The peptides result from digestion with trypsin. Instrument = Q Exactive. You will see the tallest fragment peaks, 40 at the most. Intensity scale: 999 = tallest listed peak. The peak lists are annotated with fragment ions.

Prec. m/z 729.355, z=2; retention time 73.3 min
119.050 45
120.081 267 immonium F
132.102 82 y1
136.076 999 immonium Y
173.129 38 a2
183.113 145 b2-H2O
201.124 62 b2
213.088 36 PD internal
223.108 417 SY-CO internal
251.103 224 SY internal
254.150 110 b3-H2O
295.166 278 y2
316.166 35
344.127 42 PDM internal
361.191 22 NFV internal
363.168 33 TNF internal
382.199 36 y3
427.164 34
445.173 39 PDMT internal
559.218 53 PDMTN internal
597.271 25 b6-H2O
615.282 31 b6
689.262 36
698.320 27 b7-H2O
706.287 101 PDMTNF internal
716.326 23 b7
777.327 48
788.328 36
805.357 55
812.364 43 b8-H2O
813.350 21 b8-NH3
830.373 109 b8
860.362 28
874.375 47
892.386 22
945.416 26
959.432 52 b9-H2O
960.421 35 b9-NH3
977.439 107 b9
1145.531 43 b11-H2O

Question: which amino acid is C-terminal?
Residue: leucine or isoleucine (L/I).

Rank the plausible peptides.
VTAPDMTNFVSYL [confident]

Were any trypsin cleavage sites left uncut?
The peptide contains none.

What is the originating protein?
Putative NAD(P)H nitroreductase (GPY51_02340, A0A6L9JFI4), residues 171 to 183.

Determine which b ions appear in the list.
b2, b6, b7, b8 and b9.

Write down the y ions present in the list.
y1, y2 and y3.